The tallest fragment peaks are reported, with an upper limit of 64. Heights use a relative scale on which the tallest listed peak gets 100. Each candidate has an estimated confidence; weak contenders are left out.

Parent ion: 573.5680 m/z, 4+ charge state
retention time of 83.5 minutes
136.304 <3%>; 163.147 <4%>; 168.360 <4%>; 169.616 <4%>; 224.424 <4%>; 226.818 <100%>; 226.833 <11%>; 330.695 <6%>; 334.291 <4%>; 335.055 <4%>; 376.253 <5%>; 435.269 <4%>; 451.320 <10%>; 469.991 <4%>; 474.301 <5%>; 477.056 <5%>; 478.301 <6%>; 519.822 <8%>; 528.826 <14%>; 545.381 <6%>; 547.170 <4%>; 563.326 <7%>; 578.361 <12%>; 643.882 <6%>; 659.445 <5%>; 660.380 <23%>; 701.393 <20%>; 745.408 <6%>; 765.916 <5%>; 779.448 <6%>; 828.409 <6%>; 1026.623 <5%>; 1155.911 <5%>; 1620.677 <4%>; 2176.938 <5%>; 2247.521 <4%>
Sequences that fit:
* [+304.2071]-RPVNIATVMDETPQLFR, probability 0.99
Modified residues: a TMTpro tag on the N-terminus
Chemical formula: C95[13C]7H168N26[15N]2O29S
Theoretical neutral mass: 2290.2428 Da
Precursor mass error: +0.0 ppm
Intensity explained: 34%
Bonds covered: 9 of 16
Species: Bdellovibrio bacteriovorus
Observed mass: 2290.243 Da
Residues whose order the peaks leave open: R1-A6, L15-R17
What each peak is: 330.695 -> y5^2+ | 435.269 -> y3 | 478.301 -> b6^2+ | 519.822 -> b7-H2O^2+ | 528.826 -> b7^2+ | 563.326 -> y4 | 578.361 -> b8^2+ | 643.882 -> b9^2+ | 660.380 -> y5 | 701.393 -> b10^2+ | 765.916 -> b11^2+

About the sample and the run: Source organism: Bdellovibrio bacteriovorus HD100. The sample: strain: HD100 and K-12 MG1655; material: cell pellet; genotype: wild type; medium: Ca/HEPES buffer. Protein cleavage by trypsin. The instrument was Orbitrap Fusion Lumos.